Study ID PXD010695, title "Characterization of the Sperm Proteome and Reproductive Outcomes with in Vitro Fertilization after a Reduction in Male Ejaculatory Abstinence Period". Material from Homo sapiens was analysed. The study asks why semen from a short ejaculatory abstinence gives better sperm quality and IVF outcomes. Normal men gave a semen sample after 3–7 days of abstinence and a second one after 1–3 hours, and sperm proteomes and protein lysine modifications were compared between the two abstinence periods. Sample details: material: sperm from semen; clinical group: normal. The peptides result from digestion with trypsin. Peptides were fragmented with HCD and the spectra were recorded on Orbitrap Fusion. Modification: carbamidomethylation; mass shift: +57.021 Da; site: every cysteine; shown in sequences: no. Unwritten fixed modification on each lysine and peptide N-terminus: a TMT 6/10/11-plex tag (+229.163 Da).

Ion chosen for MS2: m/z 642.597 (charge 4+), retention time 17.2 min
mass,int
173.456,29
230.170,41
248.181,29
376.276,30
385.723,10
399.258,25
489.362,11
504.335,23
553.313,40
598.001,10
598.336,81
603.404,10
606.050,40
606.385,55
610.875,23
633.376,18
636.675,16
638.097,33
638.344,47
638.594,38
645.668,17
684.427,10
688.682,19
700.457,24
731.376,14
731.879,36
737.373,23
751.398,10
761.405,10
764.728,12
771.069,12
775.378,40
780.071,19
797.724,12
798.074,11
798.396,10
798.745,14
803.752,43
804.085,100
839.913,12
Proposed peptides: unidentified